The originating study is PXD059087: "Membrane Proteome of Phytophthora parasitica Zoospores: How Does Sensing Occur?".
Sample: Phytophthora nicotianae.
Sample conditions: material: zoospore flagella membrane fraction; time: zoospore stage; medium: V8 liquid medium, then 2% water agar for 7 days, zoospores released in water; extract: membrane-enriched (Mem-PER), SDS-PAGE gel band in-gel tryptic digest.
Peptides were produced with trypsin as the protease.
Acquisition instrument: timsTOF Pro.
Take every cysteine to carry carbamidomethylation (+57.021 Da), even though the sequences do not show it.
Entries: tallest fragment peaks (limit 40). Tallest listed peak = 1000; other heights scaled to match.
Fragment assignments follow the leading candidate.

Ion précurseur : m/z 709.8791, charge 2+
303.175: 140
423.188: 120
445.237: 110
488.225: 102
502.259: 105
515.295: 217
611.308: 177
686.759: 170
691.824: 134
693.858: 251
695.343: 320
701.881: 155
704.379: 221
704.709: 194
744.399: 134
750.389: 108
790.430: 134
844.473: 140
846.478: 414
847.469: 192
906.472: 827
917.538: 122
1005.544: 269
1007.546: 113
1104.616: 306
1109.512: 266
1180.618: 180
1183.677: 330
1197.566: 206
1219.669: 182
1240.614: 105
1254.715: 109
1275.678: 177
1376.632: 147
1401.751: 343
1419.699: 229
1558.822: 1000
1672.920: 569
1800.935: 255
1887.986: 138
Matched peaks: y5 515.295, y8 +YDL 906.472, y9 +V 1005.544, y10 +V 1104.616
Candidate: AGWVVYDLPATAR
Conf.: probable, 90%
Mods: none; Monoisotopic mass: 1417.7354 Da; Precursor mass error: +5.8 ppm; Explained intensity: 17%; Bonds covered: 4 of 12; Precursor neutral mass: 1417.744 Da; Order not shown by the fragments: A1-W3, Y6-L8, P9-R13